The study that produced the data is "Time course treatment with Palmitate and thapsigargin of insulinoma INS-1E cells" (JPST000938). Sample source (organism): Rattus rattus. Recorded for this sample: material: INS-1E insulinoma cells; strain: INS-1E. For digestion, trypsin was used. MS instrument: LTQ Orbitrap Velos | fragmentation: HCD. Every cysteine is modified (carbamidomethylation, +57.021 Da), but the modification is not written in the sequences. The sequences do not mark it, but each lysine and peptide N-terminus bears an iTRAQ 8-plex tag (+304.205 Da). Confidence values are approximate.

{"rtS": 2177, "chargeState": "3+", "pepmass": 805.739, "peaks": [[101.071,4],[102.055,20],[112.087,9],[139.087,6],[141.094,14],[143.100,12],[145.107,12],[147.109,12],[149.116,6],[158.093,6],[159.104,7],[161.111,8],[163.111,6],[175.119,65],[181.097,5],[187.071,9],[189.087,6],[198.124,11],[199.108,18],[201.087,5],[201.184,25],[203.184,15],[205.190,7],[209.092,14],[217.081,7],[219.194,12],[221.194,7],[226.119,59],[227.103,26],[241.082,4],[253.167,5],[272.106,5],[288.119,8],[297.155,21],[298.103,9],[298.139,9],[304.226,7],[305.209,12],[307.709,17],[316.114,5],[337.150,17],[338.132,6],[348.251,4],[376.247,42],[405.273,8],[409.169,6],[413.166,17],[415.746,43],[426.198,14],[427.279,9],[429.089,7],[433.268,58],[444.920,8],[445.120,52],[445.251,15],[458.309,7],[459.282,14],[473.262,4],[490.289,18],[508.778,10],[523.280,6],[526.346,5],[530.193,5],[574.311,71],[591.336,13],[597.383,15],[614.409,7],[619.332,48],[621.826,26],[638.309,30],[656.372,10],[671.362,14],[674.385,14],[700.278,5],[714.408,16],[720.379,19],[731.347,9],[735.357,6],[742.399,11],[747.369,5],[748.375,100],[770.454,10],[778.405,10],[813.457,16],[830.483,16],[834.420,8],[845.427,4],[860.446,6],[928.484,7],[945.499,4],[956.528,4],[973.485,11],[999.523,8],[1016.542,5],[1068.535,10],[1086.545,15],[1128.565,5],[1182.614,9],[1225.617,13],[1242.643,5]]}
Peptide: QGEEPQAEPEADSEAVLRR (prob. 99%)
PTMs: only the fixed ones; Molecular formula: C93[13C]7H163N30[15N]O38; Backbone bonds with an ion: 12 of 18
Peak assignments: 748.38 = b4, 175.12 = y1, 433.27 = b1, 619.33 = b3, 415.75 = y7^2+, 621.83 = y11^2+, 297.16 = PQA internal, 102.06 = Imm-E, 720.38 = a4, 490.29 = b2, 307.71 = y5^2+, 413.17 = GEEP internal, 830.48 = y7, 813.46 = y7-NH3, 597.38 = y5-NH3, 426.20 = EPQA internal, 1225.62 = y11-NH3, 591.34 = a3, 305.21 = cleaved tag, 973.49 = b6, 508.78 = y9^2+, 112.09 = Imm-R-NH3, 298.10 = GEE-H2O internal, 298.14 = AEP internal, 427.28 = y3-NH3, 731.35 = b4-NH3, 405.27 = a1, 999.52 = y9-NH3, 288.12 = SEA internal, 834.42 = y15^2+, 928.48 = y8-NH3, 614.41 = y5, 158.09 = y1-NH3, 1242.64 = y11, 1016.54 = y9, 526.35 = y4-NH3, 316.11 = GEE internal, 1128.57 = y10-NH3, 473.26 = y8^2+, 945.50 = y8, 101.07 = Imm-Q, 845.43 = b5